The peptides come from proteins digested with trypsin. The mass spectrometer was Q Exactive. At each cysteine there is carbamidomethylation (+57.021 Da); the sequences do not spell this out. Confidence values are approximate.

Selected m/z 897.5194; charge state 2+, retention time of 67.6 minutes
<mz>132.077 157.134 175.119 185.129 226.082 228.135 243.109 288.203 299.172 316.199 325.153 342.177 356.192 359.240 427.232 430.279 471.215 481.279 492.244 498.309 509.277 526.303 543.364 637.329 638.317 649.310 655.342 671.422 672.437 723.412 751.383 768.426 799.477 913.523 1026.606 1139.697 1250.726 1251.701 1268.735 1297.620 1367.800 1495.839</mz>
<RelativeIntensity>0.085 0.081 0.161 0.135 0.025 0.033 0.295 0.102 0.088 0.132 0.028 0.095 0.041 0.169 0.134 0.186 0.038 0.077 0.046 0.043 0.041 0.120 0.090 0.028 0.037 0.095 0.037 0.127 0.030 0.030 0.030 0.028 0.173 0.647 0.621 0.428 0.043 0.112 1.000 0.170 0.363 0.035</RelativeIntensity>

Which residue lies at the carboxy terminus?
R, arginine.

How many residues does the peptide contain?
16 residues long.

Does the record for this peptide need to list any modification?
None to report.

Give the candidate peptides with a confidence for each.
ALNQVELLNQQIAALR
Confidence: near certain, 99%
Other possibilities: -

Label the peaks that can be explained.
y1 +R	175.119
y2 +L	288.203
y3 +A	359.240
y4 +A	430.279
y5 +I	543.364
y6 +Q	671.422
y7 +Q	799.477
y8 +N	913.523
y9 +L	1026.606
y10 +L	1139.697
y11 +E	1268.735
y12 +V	1367.800
b2 +AL	185.129
b3 +N	299.172
b4 +Q	427.232
b5 +V	526.303
b6 +E	655.342
b7 +L	768.426
y11-H2O	1250.726
y11-NH3	1251.701
b5-NH3	509.277
b6-H2O	637.329
b6-NH3	638.317
a2	157.134
int(LN)	228.135
int(NQ)	243.109
int(NQV)	342.177
int(LNQ)	356.192

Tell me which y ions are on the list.
y1, y2, y3, y4, y5, y6, y7, y8, y9, y10, y11 and y12.

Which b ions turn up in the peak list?
b2, b3, b4, b5, b6 and b7.